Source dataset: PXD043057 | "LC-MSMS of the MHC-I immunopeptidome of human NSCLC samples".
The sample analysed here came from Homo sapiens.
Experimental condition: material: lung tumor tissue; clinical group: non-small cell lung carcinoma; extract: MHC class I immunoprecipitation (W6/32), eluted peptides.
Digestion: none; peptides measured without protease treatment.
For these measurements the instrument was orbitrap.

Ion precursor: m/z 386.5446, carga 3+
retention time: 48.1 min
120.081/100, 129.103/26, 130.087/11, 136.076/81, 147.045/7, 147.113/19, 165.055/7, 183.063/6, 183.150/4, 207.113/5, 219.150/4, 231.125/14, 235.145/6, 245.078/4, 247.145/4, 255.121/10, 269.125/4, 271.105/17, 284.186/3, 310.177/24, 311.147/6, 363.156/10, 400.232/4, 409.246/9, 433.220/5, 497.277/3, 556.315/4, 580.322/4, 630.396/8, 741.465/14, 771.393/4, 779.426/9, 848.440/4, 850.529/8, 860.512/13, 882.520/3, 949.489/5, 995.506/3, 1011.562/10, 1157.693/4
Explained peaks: 147.113 is y1 +K, 310.177 is y2 +Y, 409.246 is y3 +V, 556.315 is y4 +F, 129.103 is y1-H2O, 130.087 is y1-NH3, 497.277 is b5-H2O, 219.150 is FV-CO internal, 247.145 is FV internal, 120.081 is F immonium, 136.076 is Y immonium
Matches:
- KVTEGSFVYK (confidence 0.90)
Calculated monoisotopic mass: 1156.6128 Da
Error: -0.7 ppm
Share of listed intensity explained: 59%
Bonds covered: 4 of 9
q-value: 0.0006
Organism: Homo sapiens